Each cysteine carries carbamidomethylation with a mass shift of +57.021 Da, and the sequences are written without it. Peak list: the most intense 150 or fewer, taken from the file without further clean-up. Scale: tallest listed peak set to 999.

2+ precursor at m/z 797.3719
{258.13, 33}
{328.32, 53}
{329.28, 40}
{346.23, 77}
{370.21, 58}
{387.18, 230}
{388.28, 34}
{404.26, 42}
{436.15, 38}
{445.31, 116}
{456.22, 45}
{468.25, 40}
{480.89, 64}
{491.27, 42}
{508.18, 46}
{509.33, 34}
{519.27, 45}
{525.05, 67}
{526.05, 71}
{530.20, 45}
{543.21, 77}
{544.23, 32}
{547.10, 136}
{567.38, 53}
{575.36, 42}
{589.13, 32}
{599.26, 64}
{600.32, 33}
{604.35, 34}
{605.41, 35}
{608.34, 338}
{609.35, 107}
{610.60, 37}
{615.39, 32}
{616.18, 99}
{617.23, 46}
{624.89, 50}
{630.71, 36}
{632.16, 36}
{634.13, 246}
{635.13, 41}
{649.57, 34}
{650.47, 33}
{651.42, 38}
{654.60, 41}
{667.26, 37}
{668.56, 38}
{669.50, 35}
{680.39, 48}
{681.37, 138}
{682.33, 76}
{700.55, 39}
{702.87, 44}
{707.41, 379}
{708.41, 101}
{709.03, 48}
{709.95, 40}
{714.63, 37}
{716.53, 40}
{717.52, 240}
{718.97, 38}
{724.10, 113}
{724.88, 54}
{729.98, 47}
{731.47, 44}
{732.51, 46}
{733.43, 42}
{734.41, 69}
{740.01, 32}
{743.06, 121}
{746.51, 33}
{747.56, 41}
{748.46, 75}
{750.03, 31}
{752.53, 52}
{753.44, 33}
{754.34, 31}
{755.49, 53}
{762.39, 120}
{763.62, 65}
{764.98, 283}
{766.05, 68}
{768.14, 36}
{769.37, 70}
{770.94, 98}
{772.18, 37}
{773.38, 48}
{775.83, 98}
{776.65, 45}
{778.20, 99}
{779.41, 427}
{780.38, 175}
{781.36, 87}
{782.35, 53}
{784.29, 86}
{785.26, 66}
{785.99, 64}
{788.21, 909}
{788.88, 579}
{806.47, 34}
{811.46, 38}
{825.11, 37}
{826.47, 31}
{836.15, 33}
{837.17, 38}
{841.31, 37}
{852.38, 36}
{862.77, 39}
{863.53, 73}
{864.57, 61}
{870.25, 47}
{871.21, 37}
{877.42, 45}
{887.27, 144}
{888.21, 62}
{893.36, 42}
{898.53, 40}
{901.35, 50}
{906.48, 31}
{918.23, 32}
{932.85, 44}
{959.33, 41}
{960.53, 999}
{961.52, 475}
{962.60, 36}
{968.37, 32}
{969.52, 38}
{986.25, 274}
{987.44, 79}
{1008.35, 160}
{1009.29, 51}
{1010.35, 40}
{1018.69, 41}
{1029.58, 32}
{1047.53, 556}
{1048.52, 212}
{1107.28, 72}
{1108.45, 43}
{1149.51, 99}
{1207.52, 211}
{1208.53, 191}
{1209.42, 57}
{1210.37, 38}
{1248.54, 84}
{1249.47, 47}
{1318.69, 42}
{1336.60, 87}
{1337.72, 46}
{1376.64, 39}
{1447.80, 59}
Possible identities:
1. CPECSPGVVYVQAK, probability 99%
Formula: C68H108N18O22S2 | Calculated mass: 1592.7327 Da | Explained intensity: 43% | Bond coverage: 12 of 13 | Neutral mass: 1592.729 Da | Order taken from the database: A13-K14
Peaks accounted for:
ion	m/z
b2	258.13
y3	346.23
b3	387.18
b3 iso1	388.28
y4	445.31
b4	547.10
y5	608.34
y5 iso1	609.35
b5-18	616.18
b5-18 iso1	617.23
b5	634.13
b5 iso1	635.13
y6	707.41
y6 iso1	708.41
y13(2+)	717.52
y7	806.47
y8	863.53
b8	887.27
b8 iso1	888.21
y9	960.53
y9 iso1	961.52
b9-18	968.37
b9	986.25
b9 iso1	987.44
y10	1047.53
y10 iso1	1048.52
b10	1149.51
y11	1207.52
y11 iso1	1208.53
b11	1248.54
b11 iso1	1249.47
y12	1336.60
y12 iso1	1337.72
b12	1376.64

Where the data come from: Organism: Magallana gigas. Conditions of this sample: material: gill mitochondria; extract: phosphoprotein-enriched mitochondrial proteins. Protease used: trypsin. Fragment masses are of low resolution, good to about 0.5 m/z.